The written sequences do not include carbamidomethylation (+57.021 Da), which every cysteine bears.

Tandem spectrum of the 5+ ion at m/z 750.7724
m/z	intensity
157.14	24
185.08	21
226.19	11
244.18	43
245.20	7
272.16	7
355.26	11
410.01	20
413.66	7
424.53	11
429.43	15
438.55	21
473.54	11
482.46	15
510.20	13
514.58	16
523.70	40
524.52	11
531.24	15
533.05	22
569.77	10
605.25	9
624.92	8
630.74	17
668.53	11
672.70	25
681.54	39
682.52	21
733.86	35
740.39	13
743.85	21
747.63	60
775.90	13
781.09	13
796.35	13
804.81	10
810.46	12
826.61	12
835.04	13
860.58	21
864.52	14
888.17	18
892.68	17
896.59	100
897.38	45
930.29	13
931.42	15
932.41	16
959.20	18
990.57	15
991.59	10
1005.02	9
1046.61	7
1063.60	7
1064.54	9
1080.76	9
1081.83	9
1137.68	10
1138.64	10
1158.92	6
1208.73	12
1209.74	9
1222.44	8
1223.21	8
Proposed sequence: SPQN[+0.9840]SHSHSTPSSSVRPNSPSPTALAFGDHPIVQPK (0.65); else SPQ[+0.9840]NSHSHSTPSSSVRPNSPSPTALAFGDHPIVQPK (0.10); else SPQNSHSHSTPSSSVRPN[+0.9840]SPSPTALAFGDHPIVQPK (0.10)
From protein: Serine/threonine-protein kinase tousled-like 1 (TLK1, Q9UKI8); Position in protein: 170-205; Taxon: Homo sapiens
Interpreted peaks under the best match: 244.18 (y(2)), 681.54 (y(6)), 990.57 (y(9)), 1137.68 (y(10)), 1208.73 (y(11)), 931.42 (y(18)^2), 743.85 (y(21)^3), 835.04 (y(24)^3), 896.59 (y(26)^3), 185.08 (b(2)), 482.46 (b(9)^2), 1064.54 (b(10)), 533.05 (b(10)^2), 624.92 (b(12)^2), 668.53 (b(13)^2), 1080.76 (b(21)^2), 226.19 (y(2)-18), 355.26 (y(3)-17), 1046.61 (b(10)-18), 157.14 (a(2) or b(3)^2), 410.01 (y(7)^2 or b(4)-18), 888.17 (b(17)^2 or y(17)^2), 682.52 (y(6) isotope), 991.59 (y(9) isotope), 1209.74 (y(11) isotope)

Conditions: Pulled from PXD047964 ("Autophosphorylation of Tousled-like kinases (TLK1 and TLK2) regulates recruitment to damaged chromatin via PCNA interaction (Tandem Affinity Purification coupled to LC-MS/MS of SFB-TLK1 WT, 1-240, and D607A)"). The sample was taken from Homo sapiens. Sample conditions: strain: HEK293T; material: cells; treatment: tandem affinity purification with SFB-TLK1 bait; extract: streptavidin and S-protein affinity purified complexes. Proteins were cut into peptides with trypsin. Measured on Orbitrap Fusion Lumos. MS2 resolution: low (0.5 m/z tolerance).